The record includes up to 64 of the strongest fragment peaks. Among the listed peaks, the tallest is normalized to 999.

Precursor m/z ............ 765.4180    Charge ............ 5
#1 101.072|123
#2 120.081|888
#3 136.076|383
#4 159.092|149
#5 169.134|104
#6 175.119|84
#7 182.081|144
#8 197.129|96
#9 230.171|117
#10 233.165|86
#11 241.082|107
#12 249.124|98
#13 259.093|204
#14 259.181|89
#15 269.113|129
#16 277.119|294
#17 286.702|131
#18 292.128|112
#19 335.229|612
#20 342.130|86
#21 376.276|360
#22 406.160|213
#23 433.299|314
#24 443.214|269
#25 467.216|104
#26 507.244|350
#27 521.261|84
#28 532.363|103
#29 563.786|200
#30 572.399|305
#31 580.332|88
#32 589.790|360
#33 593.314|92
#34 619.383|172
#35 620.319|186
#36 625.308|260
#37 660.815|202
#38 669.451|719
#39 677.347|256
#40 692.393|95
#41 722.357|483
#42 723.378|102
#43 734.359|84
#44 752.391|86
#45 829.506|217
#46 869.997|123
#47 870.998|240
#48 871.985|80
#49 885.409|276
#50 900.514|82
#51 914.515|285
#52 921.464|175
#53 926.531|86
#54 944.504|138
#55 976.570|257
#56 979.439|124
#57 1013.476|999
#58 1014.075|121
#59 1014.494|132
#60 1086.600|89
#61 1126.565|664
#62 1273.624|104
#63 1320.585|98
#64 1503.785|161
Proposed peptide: (tmt)-GSM(ox)VGPFQEAAFALPVSGMDK(tmt)PVFTDPPVK(tmt)
Assignment confidence: good, 90%
Close rivals: nothing close
Mods: a TMT 6/10/11-plex tag on the N-terminus, oxidation on M3, a TMT 6/10/11-plex tag on K21 and a TMT 6/10/11-plex tag on K30
Elemental formula: C167[13C]12H279N36[15N]3O48S2
Precursor mass error: +5.0 ppm
Bond coverage: 8 of 29
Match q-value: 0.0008
Taxon: Rattus norvegicus
Annotation:
#1 101.072|123 imm. Q
#2 120.081|888 imm. F
#3 136.076|383 unassigned
#4 159.092|149 unassigned
#5 169.134|104 unassigned
#6 175.119|84 unassigned
#7 182.081|144 unassigned
#8 197.129|96 unassigned
#9 230.171|117 cleaved tag
#10 233.165|86 unassigned
#11 241.082|107 unassigned
#12 249.124|98 unassigned
#13 259.093|204 unassigned
#14 259.181|89 unassigned
#15 269.113|129 unassigned
#16 277.119|294 unassigned
#17 286.702|131 y3^2
#18 292.128|112 unassigned
#19 335.229|612 y4^2
#20 342.130|86 unassigned
#21 376.276|360 y1
#22 406.160|213 unassigned
#23 433.299|314 unassigned
#24 443.214|269 unassigned
#25 467.216|104 unassigned
#26 507.244|350 unassigned
#27 521.261|84 b3
#28 532.363|103 unassigned
#29 563.786|200 unassigned
#30 572.399|305 y3
#31 580.332|88 unassigned
#32 589.790|360 unassigned
#33 593.314|92 unassigned
#34 619.383|172 unassigned
#35 620.319|186 unassigned
#36 625.308|260 unassigned
#37 660.815|202 unassigned
#38 669.451|719 y4
#39 677.347|256 b5
#40 692.393|95 y15^3
#41 722.357|483 unassigned
#42 723.378|102 unassigned
#43 734.359|84 unassigned
#44 752.391|86 unassigned
#45 829.506|217 unassigned
#46 869.997|123 unassigned
#47 870.998|240 unassigned
#48 871.985|80 unassigned
#49 885.409|276 unassigned
#50 900.514|82 unassigned
#51 914.515|285 unassigned
#52 921.464|175 b7
#53 926.531|86 unassigned
#54 944.504|138 unassigned
#55 976.570|257 unassigned
#56 979.439|124 unassigned
#57 1013.476|999 unassigned
#58 1014.075|121 unassigned
#59 1014.494|132 unassigned
#60 1086.600|89 y16^2
#61 1126.565|664 unassigned
#62 1273.624|104 unassigned
#63 1320.585|98 unassigned
#64 1503.785|161 unassigned

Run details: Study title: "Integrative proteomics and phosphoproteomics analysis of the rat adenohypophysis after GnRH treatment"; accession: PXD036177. In terms of species, the sample is from Rattus norvegicus. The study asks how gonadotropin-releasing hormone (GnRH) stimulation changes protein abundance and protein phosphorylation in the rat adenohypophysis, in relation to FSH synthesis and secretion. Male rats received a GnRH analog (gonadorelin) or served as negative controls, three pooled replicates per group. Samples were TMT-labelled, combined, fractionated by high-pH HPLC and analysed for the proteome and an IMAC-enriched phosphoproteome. Experimental condition: material: adenohypophysis; multiplexed conditions: negative control and GnRH (gonadorelin) treated. Protease: trypsin. The spectra come from Q Exactive HF, and fragmentation was by HCD.